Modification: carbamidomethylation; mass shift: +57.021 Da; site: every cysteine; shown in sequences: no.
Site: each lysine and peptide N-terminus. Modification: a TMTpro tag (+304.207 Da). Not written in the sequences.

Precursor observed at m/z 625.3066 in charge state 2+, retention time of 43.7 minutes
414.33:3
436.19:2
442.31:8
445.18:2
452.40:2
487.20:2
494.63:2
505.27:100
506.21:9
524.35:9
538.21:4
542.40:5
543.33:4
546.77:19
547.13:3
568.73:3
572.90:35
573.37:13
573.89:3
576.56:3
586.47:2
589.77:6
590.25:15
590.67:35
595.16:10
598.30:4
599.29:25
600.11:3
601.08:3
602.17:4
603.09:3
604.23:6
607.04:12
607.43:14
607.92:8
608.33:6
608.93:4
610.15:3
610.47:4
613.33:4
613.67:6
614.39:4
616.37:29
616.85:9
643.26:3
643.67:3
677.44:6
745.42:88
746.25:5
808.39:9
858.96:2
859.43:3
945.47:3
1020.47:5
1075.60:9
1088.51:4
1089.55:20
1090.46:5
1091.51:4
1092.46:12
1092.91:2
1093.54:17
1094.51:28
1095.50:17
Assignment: HMGDSGWR
Probability: 95%
Alternatives: none found
Elemental formula: C47[13C]7H81N15[15N]2O15S | Calculated monoisotopic mass: 1248.5994 Da | Error: -0.6 ppm | Cleavages seen: 4 of 7 | Source protein: Chaperone protein DnaK (dnaK, A0A291QK95) | Position in protein: 72-79 | Order not shown by the fragments: G3-D4, S5-W7
Identified fragments: a1 = 414.33; b1 = 442.31; y4-H2O = 487.20; y4 = 505.27; y4 isotope = 506.21; b2 = 573.37; parent-H2O(2+) = 616.37; y6 = 677.44; b4 = 745.42; b4 isotope = 746.25; y7 = 808.39; b7 = 1075.60

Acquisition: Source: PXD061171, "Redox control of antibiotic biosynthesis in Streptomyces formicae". The biological material was derived from Streptomyces formicae. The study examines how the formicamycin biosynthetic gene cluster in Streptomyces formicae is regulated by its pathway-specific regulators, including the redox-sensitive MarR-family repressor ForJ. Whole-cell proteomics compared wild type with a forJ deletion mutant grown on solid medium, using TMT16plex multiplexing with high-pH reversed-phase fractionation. The protease used was trypsin. Instrument: Orbitrap Eclipse (fragmentation by CID). Fragment tolerance: 0.5 m/z.